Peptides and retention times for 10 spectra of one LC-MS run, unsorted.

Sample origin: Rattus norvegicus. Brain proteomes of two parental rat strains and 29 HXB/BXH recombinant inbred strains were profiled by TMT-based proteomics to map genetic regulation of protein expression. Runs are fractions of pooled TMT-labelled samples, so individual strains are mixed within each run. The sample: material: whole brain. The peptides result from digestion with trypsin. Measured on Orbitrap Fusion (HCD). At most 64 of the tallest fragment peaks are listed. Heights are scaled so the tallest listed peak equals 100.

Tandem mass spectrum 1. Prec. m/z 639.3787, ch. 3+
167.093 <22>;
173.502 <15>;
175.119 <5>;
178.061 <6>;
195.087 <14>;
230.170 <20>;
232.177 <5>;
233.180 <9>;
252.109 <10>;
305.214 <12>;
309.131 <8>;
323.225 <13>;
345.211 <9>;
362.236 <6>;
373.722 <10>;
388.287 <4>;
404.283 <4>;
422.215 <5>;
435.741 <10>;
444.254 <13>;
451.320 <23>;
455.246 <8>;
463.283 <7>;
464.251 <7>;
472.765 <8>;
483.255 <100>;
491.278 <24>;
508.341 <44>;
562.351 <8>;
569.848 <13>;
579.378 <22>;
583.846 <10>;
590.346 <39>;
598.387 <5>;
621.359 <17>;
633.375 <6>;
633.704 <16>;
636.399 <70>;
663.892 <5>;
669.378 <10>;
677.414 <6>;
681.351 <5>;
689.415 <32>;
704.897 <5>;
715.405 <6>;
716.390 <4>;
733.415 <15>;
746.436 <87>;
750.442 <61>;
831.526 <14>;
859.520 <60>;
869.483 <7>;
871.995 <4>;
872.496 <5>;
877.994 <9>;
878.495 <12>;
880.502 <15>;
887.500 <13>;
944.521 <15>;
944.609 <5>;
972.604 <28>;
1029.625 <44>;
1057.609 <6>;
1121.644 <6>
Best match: (+304.21)-GEVVGLLGHNGAGK(+304.21)
Est. probability: 99%
Alternatives: -
Fragment ions:
167.093  GH-CO internal
195.087  GH internal
252.109  HN internal
305.214  intact tag
309.131  GHN internal
362.236  b1
422.215  LGHN internal
435.741  y6-NH3²⁺
444.254  y6²⁺
451.320  y1
463.283  a2
464.251  y7-NH3²⁺
472.765  y7²⁺
491.278  b2
508.341  y2
562.351  a3
579.378  y3
583.846  b9²⁺
590.346  b3
633.375  parent-H2O³⁺
633.704  parent-NH3³⁺
636.399  y4
663.892  y11²⁺
669.378  b11²⁺
689.415  b4
704.897  b12²⁺
746.436  b5
750.442  y5
831.526  a6
859.520  b6
887.500  y6
944.521  y7
944.609  a7
972.604  b7
1029.625  b8
1057.609  y8
tR = 46.4 min

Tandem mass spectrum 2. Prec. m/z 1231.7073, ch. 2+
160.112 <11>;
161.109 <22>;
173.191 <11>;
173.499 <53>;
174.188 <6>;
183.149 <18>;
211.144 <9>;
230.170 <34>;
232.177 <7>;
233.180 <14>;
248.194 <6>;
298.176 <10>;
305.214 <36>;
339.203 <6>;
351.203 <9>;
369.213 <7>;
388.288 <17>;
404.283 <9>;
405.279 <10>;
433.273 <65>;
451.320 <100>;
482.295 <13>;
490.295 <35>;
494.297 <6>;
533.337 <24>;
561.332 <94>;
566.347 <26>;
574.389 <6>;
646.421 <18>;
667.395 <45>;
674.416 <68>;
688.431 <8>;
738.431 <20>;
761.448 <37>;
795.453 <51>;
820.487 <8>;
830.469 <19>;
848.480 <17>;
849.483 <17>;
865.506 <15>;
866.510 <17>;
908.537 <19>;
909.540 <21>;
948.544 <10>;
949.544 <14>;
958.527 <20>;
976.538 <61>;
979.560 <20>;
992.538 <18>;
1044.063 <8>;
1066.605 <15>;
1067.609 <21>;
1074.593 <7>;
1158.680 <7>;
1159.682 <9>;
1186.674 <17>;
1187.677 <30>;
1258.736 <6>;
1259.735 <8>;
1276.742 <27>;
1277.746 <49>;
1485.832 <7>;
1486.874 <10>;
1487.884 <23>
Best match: (+304.21)-QGAISSQPLPLSALGATDK(+304.21)
Est. probability: 99%
Alternatives: -
Fragment ions:
183.149  PL-CO internal
211.144  PL internal
298.176  PLS internal
305.214  intact tag
339.203  QPL internal
369.213  PLSA internal
405.279  a1
433.273  b1
451.320  y1
482.295  PLSAL internal
490.295  b2
533.337  a3
561.332  b3
566.347  y2
646.421  a4
667.395  y3
674.416  b4
738.431  y4
761.448  b5
795.453  y5
820.487  a6
830.469  b6-H2O
848.480  b6
849.483  b6 iso1
908.537  y6
909.540  y6 iso1
948.544  a7
958.527  b7-H2O
976.538  b7
1066.605  y8
1158.680  a9
1159.682  a9 iso1
1186.674  b9
1258.736  y10-H2O
1259.735  y10-H2O iso1
1276.742  y10
1486.874  y12
tR = 76.8 min

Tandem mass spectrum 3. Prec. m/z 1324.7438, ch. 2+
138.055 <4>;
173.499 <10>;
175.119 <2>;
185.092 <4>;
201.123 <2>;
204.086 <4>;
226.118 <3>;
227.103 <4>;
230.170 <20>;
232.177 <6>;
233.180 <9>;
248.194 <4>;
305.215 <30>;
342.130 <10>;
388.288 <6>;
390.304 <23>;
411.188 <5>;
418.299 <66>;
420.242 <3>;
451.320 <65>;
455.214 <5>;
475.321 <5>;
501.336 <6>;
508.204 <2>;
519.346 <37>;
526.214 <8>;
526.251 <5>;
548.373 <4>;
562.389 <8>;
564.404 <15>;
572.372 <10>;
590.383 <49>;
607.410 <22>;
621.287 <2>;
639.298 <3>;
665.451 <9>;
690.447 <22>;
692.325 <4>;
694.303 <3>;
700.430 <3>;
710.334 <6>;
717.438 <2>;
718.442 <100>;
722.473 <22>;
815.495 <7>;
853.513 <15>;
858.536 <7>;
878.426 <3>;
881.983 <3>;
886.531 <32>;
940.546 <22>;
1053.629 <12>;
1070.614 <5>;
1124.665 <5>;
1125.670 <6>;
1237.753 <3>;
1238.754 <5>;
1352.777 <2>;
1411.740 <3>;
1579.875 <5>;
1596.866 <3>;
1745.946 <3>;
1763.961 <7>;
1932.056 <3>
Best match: (+304.21)-LTAQPAPSPEDLALSMGTIK(+304.21)
Est. probability: 99%
Alternatives: -
Fragment ions:
185.092  PS internal
201.123  LS internal
226.118  QP internal
227.103  PE internal
305.215  intact tag
342.130  PED internal
390.304  a1
411.188  PSPE internal
418.299  b1
451.320  y1
455.214  PEDL internal
501.336  b2-H2O
519.346  b2
526.214  PSPED internal
526.251  PEDLA internal
562.389  a3
564.404  y2
572.372  b3-H2O
590.383  b3
639.298  PSPEDL internal
665.451  y3
690.447  a4
700.430  b4-H2O
718.442  b4
722.473  y4
815.495  b5
853.513  y5
858.536  a6
881.983  y14²⁺
886.531  b6
940.546  y6
1053.629  y7
1070.614  b8
1124.665  y8
1125.670  y8 iso1
1237.753  y9
1238.754  y9 iso1
1352.777  y10
1411.740  b11
1745.946  y14-NH3
tR = 91.0 min

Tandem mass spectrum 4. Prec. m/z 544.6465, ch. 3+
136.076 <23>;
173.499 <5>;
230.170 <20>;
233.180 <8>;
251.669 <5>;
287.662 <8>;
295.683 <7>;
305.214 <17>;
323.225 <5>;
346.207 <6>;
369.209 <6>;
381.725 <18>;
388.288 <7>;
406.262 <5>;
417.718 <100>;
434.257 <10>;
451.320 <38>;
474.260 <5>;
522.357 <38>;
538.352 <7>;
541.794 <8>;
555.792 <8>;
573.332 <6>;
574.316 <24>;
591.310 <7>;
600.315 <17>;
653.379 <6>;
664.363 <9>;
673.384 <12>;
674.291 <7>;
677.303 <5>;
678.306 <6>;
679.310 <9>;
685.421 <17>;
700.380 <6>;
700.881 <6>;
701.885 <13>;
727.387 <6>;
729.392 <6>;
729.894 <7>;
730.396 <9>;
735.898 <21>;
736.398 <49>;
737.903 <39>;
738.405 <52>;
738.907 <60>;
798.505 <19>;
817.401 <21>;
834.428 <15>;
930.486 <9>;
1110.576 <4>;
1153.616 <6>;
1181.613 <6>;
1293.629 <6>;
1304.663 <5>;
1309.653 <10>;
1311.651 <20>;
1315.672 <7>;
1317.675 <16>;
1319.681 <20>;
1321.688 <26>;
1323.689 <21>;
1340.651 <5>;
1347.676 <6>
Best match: (+304.21)-EREDLYAK(+304.21)
Est. probability: 99%
Alternatives: -
Fragment ions:
136.076  imm(Y)
295.683  b2²⁺
305.214  intact tag
406.262  a1
417.718  b4²⁺
434.257  b1
451.320  y1
474.260  b5²⁺
522.357  y2
555.792  b6²⁺
573.332  b2-NH3
591.310  b7²⁺
685.421  y3
798.505  y4
817.401  b4-NH3
834.428  b4
930.486  b5-NH3
1110.576  b6
1153.616  a7
1181.613  b7
tR = 22.2 min

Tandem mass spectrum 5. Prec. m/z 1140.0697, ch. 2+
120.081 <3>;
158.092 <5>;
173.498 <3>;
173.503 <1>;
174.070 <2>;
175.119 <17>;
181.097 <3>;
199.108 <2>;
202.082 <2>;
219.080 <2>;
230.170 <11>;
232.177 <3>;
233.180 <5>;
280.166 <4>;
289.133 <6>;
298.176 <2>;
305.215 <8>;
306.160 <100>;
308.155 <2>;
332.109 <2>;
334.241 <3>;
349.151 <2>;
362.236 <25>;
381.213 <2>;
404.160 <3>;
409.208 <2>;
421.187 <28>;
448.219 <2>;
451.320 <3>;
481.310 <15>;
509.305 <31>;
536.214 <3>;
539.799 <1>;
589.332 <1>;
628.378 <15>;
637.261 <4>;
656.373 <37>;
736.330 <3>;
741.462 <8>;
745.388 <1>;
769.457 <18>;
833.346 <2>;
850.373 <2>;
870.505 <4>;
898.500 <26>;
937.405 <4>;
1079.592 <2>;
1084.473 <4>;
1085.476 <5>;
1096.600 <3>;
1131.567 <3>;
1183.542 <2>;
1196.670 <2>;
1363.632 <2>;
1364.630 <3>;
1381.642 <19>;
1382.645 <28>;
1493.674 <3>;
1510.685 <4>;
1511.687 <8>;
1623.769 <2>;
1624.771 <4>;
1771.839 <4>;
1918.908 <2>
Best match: (+304.21)-GFFIEPTVFSNVTDDMR
Est. probability: 99%
Alternatives: -
Fragment ions:
120.081  imm(F)
158.092  y1-NH3
175.119  y1
181.097  PT-H2O internal
199.108  PT internal
202.082  SN internal
280.166  PTV-H2O internal
289.133  y2-NH3
298.176  PTV internal
305.215  intact tag
306.160  y2
332.109  TDD internal
334.241  a1
349.151  FSN internal
362.236  b1
404.160  y3-NH3
421.187  y3
448.219  VFSN internal
481.310  a2
509.305  b2
536.214  y4
628.378  a3
637.261  y5
656.373  b3
736.330  y6
741.462  a4
769.457  b4
833.346  y7-NH3
850.373  y7
870.505  a5
898.500  b5
937.405  y8
1084.473  y9
1085.476  y9 iso1
1096.600  b7
1131.567  parent-NH3²⁺
1183.542  y10
1363.632  y12-H2O
1381.642  y12
1382.645  y12 iso1
1510.685  y13
1623.769  y14
tR = 94.1 min

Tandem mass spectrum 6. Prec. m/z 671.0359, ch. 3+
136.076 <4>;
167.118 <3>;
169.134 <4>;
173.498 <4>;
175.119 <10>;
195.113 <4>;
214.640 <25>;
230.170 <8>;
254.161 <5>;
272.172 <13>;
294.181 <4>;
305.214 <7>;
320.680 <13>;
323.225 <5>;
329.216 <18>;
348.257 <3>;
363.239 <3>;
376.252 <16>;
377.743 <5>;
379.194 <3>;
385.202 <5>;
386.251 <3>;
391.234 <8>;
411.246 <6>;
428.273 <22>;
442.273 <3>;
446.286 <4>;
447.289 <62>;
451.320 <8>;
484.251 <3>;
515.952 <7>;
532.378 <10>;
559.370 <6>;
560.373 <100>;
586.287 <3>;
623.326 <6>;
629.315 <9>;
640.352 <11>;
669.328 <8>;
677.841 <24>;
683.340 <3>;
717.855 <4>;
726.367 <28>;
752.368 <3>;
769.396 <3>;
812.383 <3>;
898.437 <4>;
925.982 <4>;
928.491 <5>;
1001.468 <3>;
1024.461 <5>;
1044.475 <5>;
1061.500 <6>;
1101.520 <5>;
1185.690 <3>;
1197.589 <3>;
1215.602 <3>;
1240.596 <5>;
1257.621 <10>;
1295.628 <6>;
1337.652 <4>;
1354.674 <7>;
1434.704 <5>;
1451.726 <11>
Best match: (+304.21)-AAIPPPVYEEPDRPR
Est. probability: 99%
Alternatives: -
Fragment ions:
136.076  imm(Y)
167.118  PP-CO internal
175.119  y1
195.113  PP internal
214.640  y3²⁺
254.161  y2-H2O
272.172  y2
294.181  PPV internal
305.214  intact tag
320.680  y5²⁺
348.257  a1
376.252  b1
385.202  y6²⁺
391.234  PPPV internal
411.246  y3-NH3
428.273  y3
447.289  b2
532.378  a3
560.373  b3
586.287  PPVYE internal
623.326  y5-NH3
629.315  y10²⁺
640.352  y5
669.328  y11-NH3²⁺
677.841  y11²⁺
683.340  PPPVYE internal
717.855  y12-NH3²⁺
726.367  y12²⁺
752.368  y6-NH3
769.396  y6
898.437  y7
1044.475  y8-NH3
1061.500  y8
1240.596  y10-NH3
1257.621  y10
1337.652  y11-NH3
1354.674  y11
1434.704  y12-NH3
1451.726  y12
tR = 38.1 min

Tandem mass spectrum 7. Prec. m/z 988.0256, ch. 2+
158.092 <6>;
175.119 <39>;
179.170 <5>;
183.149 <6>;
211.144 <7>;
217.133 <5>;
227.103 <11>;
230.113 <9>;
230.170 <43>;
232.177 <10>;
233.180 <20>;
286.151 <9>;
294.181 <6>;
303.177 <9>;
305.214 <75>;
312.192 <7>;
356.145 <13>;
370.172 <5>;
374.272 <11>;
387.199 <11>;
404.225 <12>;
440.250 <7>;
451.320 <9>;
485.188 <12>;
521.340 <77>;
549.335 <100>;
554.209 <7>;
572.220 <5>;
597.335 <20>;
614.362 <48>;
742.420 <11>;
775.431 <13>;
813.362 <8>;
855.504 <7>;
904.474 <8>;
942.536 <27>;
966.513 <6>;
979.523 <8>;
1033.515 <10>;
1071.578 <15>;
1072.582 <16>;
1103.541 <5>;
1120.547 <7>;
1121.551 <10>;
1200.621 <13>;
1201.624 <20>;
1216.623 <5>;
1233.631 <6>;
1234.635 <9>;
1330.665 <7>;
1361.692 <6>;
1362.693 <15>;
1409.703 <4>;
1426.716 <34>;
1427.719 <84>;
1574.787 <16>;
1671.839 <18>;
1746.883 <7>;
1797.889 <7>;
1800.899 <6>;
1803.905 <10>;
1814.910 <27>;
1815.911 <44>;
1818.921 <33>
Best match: (+304.21)-PFPEEESLQPLTQR
Est. probability: 99%
Alternatives: -
Fragment ions:
158.092  y1-NH3
175.119  y1
183.149  PL-CO internal
211.144  PL internal
227.103  PE internal
230.113  TQ internal
286.151  y2-NH3
294.181  PLT-H2O internal
303.177  y2
305.214  intact tag
312.192  PLT internal
356.145  PEE internal
374.272  a1
387.199  y3-NH3
404.225  y3
440.250  QPLT internal
485.188  PEEE internal
521.340  a2
549.335  b2
572.220  PEEES internal
597.335  y5-NH3
614.362  y5
742.420  y6
775.431  b4
855.504  y7
904.474  b5
942.536  y8
1033.515  b6
1071.578  y9
1072.582  y9 iso1
1120.547  b7
1200.621  y10
1233.631  b8
1361.692  b9
1426.716  y12
tR = 61.2 min

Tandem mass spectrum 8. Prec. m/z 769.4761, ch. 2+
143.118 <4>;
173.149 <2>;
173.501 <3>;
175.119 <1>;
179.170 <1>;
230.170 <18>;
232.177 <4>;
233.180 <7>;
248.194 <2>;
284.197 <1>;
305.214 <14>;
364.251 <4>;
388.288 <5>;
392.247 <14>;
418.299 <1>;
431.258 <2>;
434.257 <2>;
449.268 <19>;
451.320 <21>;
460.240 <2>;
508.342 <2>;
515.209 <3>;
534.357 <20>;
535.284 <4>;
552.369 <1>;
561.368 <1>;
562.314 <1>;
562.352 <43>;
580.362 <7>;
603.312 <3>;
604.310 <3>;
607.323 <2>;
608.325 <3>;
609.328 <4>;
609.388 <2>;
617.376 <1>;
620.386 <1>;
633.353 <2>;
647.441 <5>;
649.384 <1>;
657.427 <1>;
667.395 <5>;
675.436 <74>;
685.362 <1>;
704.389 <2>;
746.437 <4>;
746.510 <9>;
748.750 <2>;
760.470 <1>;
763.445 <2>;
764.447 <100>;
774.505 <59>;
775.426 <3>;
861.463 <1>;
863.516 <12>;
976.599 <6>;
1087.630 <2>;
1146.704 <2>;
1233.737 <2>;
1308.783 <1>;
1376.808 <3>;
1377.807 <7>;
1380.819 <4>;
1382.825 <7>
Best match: (+304.21)-SGILVPSEK(+304.21)
Est. probability: 99%
Alternatives: -
Fragment ions:
284.197  GIL internal
305.214  intact tag
364.251  a1
392.247  b1
431.258  b2-H2O
449.268  b2
451.320  y1
534.357  a3
562.352  b3
580.362  y2
647.441  a4
649.384  y3-H2O
657.427  b4-H2O
667.395  y3
675.436  b4
746.437  y4-H2O
746.510  a5
760.470  parent-H2O²⁺
764.447  y4
774.505  b5
863.516  y5
976.599  y6
1087.630  b8
1146.704  y8
tR = 45.4 min

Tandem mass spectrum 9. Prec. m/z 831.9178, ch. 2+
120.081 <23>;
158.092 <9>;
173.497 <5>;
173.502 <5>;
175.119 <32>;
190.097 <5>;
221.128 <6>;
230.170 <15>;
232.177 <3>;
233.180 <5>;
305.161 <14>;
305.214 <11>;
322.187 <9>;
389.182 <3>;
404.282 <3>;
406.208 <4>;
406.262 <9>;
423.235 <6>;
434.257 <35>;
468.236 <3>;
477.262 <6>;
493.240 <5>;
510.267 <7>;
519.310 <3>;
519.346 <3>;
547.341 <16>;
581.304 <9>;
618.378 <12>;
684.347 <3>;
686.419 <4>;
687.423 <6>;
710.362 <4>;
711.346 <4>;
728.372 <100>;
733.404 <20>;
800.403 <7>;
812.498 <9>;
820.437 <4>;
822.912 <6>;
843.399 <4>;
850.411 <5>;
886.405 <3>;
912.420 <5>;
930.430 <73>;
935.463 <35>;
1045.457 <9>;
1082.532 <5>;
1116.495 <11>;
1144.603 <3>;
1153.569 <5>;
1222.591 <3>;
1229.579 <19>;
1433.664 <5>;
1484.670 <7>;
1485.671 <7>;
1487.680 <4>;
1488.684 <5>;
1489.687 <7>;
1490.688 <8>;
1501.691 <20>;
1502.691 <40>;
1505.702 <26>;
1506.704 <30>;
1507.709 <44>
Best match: (+304.21)-ELADSDFASTFR
Est. probability: 99%
Alternatives: -
Fragment ions:
120.081  imm(F)
158.092  y1-NH3
175.119  y1
305.161  y2-NH3
305.214  intact tag
322.187  y2
406.208  y3-NH3
406.262  a1
423.235  y3
434.257  b1
493.240  y4-NH3
510.267  y4
519.346  a2
547.341  b2
581.304  y5
618.378  b3
710.362  y6-H2O
711.346  y6-NH3
728.372  y6
733.404  b4
820.437  b5
822.912  parent-H2O²⁺
843.399  y7
912.420  y8-H2O
930.430  y8
935.463  b6
1045.457  y9
1082.532  b7
1116.495  y10
1153.569  b8
1222.591  b9-H2O
1229.579  y11
tR = 57.1 min

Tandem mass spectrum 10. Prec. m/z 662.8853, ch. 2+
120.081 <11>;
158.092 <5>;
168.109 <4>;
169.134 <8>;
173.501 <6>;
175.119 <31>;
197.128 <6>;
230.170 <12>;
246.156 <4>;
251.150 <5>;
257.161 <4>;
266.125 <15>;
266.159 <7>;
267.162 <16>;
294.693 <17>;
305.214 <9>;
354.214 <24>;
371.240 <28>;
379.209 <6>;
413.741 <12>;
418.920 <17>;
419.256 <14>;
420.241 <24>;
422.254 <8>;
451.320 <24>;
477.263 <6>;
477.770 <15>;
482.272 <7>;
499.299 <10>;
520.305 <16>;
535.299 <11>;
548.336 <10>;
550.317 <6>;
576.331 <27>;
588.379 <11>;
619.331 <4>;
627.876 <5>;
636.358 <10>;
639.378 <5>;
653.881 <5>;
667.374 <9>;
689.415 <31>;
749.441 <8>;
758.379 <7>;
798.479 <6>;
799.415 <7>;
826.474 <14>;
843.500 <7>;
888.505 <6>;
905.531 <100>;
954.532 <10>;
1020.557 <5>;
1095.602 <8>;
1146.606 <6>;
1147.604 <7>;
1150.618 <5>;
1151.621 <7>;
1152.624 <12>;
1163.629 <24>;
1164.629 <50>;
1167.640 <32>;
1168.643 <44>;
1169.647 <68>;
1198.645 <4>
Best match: (+304.21)-DGVLHQPVR
Est. probability: 99%
Alternatives: -
Fragment ions:
158.092  y1-NH3
169.134  PV-CO internal
175.119  y1
197.128  PV internal
251.150  LH internal
257.161  y2-NH3
266.125  HQ internal
305.214  intact tag
354.214  y3-NH3
371.240  y3
379.209  LHQ internal
413.741  b5²⁺
420.241  b1
477.263  b2
477.770  b6²⁺
482.272  y4-NH3
499.299  y4
548.336  a3
576.331  b3
619.331  y5-NH3
636.358  y5
653.881  parent-H2O²⁺
689.415  b4
749.441  y6
798.479  a5
826.474  b5
888.505  y8-NH3
905.531  y8
954.532  b6
tR = 12.5 min